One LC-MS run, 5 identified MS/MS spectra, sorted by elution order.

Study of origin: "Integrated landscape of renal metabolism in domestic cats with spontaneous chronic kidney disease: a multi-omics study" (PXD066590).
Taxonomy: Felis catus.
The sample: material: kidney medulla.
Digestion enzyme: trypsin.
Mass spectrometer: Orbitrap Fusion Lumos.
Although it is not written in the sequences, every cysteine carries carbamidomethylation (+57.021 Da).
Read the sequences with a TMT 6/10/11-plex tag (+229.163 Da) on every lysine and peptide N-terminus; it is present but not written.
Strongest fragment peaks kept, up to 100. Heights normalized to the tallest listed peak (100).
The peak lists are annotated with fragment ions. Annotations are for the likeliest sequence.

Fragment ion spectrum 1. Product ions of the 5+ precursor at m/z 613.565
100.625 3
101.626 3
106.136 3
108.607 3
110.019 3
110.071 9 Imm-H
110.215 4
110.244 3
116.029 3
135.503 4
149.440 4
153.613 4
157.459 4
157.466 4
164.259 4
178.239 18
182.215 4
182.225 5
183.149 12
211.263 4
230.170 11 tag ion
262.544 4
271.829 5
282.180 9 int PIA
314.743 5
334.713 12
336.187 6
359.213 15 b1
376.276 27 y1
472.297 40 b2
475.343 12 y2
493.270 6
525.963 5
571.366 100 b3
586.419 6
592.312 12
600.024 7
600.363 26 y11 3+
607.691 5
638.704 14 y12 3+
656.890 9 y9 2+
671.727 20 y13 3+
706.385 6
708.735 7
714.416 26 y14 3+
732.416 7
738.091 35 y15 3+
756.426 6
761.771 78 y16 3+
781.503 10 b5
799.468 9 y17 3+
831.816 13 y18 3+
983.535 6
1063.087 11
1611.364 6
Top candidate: ELVPIAAQVDKEHRFPTAQVK
Posterior probability: 99%
PTMs: only the fixed ones; Formula: C131[13C]12H234N33[15N]3O37; Share of listed intensity explained: 69%; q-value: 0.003; Taxon: Felis catus; Stretches of unproven order: K11-E12, H13-Q19

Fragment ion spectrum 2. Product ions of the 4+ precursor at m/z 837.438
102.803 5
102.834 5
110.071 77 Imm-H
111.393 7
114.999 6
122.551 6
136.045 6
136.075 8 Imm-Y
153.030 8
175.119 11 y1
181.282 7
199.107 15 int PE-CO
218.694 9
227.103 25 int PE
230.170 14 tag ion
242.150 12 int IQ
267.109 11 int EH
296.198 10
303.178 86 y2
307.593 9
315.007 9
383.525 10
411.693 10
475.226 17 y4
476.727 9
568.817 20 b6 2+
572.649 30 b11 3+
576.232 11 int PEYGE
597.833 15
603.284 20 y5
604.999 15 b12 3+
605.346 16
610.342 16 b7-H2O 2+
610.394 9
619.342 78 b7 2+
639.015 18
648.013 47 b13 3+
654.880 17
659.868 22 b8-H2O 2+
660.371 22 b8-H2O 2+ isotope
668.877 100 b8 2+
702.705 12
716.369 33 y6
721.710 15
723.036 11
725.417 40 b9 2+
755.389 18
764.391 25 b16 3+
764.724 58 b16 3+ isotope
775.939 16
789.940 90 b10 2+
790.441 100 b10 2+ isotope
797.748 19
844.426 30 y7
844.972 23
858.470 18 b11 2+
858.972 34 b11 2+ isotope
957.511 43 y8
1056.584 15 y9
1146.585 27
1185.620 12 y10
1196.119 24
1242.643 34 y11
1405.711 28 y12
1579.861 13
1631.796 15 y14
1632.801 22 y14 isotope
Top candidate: KFACNGTVIEHPEYGEVIQLQGDQR
Posterior probability: 99%
PTMs: only the fixed ones; Formula: C141[13C]8H234N38[15N]2O45S; Share of listed intensity explained: 77%; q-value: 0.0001; Taxon: Felis catus; Stretches of unproven order: K1-G6, G22-D23

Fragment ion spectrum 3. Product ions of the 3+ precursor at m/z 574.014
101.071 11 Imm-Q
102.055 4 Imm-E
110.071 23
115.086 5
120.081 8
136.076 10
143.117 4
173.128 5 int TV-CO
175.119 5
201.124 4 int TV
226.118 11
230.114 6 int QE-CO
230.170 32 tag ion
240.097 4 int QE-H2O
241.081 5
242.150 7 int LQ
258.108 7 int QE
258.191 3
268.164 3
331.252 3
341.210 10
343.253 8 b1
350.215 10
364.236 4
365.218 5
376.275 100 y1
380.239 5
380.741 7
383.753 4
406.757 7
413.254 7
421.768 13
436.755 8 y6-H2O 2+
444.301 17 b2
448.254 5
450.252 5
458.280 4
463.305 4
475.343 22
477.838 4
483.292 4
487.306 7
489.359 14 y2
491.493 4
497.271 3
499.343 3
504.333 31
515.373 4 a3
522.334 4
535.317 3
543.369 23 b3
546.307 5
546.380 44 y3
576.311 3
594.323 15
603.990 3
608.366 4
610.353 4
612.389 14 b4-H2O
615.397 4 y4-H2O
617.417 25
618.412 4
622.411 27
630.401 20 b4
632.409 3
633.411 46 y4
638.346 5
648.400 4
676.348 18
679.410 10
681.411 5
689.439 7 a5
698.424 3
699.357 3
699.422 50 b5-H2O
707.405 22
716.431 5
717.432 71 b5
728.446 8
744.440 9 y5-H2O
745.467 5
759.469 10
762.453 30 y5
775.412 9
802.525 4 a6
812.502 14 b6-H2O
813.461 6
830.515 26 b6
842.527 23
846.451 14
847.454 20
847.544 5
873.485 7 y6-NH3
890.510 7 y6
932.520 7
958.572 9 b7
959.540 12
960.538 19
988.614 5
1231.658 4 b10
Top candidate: LTVSSLQESGLK
Posterior probability: 99%
PTMs: only the fixed ones; Formula: C70[13C]8H136N16[15N]2O24; Share of listed intensity explained: 52%; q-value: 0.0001; Taxon: Felis catus; Stretches of unproven order: none

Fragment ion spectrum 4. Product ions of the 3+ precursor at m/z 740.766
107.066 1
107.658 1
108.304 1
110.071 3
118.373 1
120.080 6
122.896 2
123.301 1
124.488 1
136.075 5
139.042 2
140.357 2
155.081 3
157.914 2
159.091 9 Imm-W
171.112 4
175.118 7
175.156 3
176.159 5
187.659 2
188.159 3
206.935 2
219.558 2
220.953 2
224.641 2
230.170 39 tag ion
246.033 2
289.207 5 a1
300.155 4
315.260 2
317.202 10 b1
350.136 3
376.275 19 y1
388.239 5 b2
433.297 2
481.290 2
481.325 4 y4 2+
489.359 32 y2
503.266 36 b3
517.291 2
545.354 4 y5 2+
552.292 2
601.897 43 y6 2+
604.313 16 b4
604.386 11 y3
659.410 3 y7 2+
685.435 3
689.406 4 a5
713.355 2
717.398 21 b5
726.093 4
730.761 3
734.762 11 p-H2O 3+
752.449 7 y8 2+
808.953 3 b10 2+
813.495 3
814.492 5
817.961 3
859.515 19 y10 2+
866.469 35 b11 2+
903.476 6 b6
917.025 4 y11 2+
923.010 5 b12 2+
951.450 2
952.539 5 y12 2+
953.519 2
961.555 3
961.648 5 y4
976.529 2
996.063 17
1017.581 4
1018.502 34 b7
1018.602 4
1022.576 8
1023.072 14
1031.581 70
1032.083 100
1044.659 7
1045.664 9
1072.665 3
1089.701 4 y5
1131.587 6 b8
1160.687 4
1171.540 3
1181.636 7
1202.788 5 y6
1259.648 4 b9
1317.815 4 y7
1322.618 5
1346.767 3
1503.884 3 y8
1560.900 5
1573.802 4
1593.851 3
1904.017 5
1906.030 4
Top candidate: SADTLWDIQKDLK
Posterior probability: 99%
PTMs: only the fixed ones; Formula: C92[13C]12H169N20[15N]3O29; Share of listed intensity explained: 52%; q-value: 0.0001; Taxon: Felis catus; Stretches of unproven order: none

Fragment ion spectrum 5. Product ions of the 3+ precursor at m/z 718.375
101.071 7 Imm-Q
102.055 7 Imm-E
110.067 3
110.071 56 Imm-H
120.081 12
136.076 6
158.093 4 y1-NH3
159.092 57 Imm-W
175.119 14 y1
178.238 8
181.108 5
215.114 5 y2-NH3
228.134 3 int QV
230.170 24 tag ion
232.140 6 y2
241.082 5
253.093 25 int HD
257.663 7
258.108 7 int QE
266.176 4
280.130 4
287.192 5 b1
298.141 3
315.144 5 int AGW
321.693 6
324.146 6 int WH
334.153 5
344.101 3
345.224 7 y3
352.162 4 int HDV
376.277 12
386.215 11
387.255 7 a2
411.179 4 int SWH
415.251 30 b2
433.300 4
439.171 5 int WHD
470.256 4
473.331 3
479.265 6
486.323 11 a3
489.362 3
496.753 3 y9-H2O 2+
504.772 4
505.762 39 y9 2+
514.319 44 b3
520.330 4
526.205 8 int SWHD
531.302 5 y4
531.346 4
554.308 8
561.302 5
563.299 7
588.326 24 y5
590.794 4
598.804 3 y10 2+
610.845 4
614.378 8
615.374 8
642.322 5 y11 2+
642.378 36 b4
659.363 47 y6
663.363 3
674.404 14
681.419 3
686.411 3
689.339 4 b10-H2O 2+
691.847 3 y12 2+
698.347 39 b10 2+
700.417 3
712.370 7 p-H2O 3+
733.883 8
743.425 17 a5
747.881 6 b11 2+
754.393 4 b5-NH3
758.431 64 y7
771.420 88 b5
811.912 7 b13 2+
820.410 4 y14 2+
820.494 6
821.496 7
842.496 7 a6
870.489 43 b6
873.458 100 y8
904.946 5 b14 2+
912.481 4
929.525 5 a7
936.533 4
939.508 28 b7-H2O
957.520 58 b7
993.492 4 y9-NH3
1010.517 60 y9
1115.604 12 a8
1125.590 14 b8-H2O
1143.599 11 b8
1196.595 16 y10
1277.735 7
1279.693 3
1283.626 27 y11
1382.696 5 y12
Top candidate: GQVQEVSWHDVAGWLGR
Posterior probability: 99%
PTMs: only the fixed ones; Formula: C94[13C]4H146N27[15N]O27; Share of listed intensity explained: 83%; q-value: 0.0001; Taxon: Felis catus; Stretches of unproven order: none